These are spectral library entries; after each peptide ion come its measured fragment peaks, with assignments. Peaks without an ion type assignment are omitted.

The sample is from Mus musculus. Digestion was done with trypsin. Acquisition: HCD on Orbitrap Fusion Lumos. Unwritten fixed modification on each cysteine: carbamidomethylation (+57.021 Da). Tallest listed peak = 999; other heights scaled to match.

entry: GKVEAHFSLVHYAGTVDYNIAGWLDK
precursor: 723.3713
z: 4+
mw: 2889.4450
peakList:
- [159.0917, 79, "imm W"]
- [244.1064, 54, "internal-GW"]
- [262.1396, 113, "y(2)"]
- [278.1133, 66, "internal-YN"]
- [315.1447, 88, "internal-AGW"]
- [375.2242, 122, "y(3)"]
- [561.3029, 65, "y(4)"]
- [603.3256, 73, "b(11)++"]
- [604.6398, 113, "b(17)+++"]
- [618.3257, 470, "y(5)"]
- [622.3261, 63, "b(6)"]
- [684.8557, 71, "b(12)++"]
- [685.3563, 72, "b(12)++ M+1"]
- [689.3608, 999, "y(6)"]
- [720.3729, 114, "b(13)++"]
- [748.8842, 86, "b(14)++"]
- [769.3867, 71, "b(7)"]
- [785.4036, 51, "y(7)-NH3"]
- [790.4024, 180, "b(15)-H2O++"]
- [799.4051, 158, "b(15)++"]
- [802.4471, 212, "y(7)"]
- [839.9402, 106, "b(16)-H2O++"]
- [848.9478, 106, "b(16)++"]
- [897.4407, 106, "b(17)-H2O++"]
- [899.4557, 58, "y(8)-NH3"]
- [906.4667, 849, "b(17)++"]
- [916.4829, 152, "y(8)"]
- [987.9907, 271, "b(18)++"]
- [1035.9935, 56, "b(19)-H2O++"]
- [1036.4984, 89, "b(19)-NH3++"]
- [1045.0000, 462, "b(19)++"]
- [1045.5054, 669, "b(19)++ M+1"]
- [1062.5267, 43, "y(9)-NH3"]
- [1068.5798, 113, "b(10)"]
- [1079.5457, 42, "y(9)"]
- [1177.5597, 60, "y(10)-NH3"]
- [1205.6285, 65, "b(11)"]
Confidence: confident, 99%

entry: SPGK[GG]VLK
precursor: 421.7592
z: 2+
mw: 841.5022
peakList:
- [129.1017, 544, "y(1)-H2O"]
- [130.0860, 208, "y(1)-NH3"]
- [147.1124, 430, "y(1)"]
- [157.0963, 325, "a(2)"]
- [185.0915, 137, "b(2)"]
- [260.1960, 156, "y(2)"]
- [359.2646, 96, "y(3)"]
- [378.2422, 999, "y(6)++"]
- [496.2897, 79, "internal-PGK[GG]V"]
- [601.4045, 97, "y(4)"]
- [609.3665, 120, "internal-PGK[GG]VL"]
- [658.4227, 626, "y(5)"]
- [755.4815, 118, "y(6)"]
Confidence: confident, 99%

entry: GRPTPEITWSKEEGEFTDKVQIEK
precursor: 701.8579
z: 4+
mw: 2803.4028
peakList:
- [159.0906, 300, "imm W"]
- [197.1016, 115, "b(2)-NH3"]
- [214.1285, 119, "b(2)"]
- [216.1330, 84, "internal-SK"]
- [255.1436, 88, "b(5)++"]
- [258.1436, 167, "y(2)-H2O"]
- [276.1535, 155, "y(2)"]
- [319.6638, 97, "b(6)++"]
- [372.7321, 100, "y(6)++"]
- [376.2082, 87, "b(7)++"]
- [389.2365, 108, "y(3)"]
- [412.2296, 149, "b(4)"]
- [426.7308, 211, "b(8)++"]
- [480.7709, 99, "y(8)++"]
- [517.2976, 143, "y(4)"]
- [554.3013, 196, "y(9)++"]
- [616.3643, 275, "y(5)"]
- [638.3237, 999, "b(6)"]
- [651.6577, 119, "y(16)+++"]
- [685.3494, 134, "y(17)+++"]
- [691.8563, 116, "b(12)++"]
- [697.3517, 371, "precursor-H2O++++"]
- [697.6003, 447, "precursor-NH3++++"]
- [711.8560, 98, "y(12)++"]
- [744.4602, 176, "y(6)"]
- [751.4048, 594, "b(7)"]
- [756.3748, 101, "b(13)++"]
- [767.3749, 102, "y(13)-H2O++"]
- [776.3763, 254, "y(13)++"]
- [798.3940, 88, "y(20)+++"]
- [806.0552, 84, "b(21)+++"]
- [834.4390, 227, "b(8)-H2O"]
- [840.4219, 357, "y(14)++"]
- [849.4122, 266, "b(15)++"]
- [849.9100, 342, "b(15)++ M+1"]
- [852.4594, 613, "b(8)"]
- [859.4874, 270, "y(7)"]
- [875.4321, 97, "y(15)-NH3++"]
- [883.9453, 566, "y(15)++"]
- [886.7635, 84, "b(23)+++"]
- [922.9447, 148, "b(16)++"]
- [960.5223, 341, "y(8)"]
- [976.9821, 369, "y(16)++"]
- [1010.5344, 107, "a(9)"]
- [1027.5020, 351, "y(17)++"]
- [1030.9763, 289, "b(18)++"]
- [1038.5394, 253, "b(9)"]
- [1107.5879, 156, "y(9)"]
- [1125.5751, 215, "b(10)"]
Confidence: confident, 99%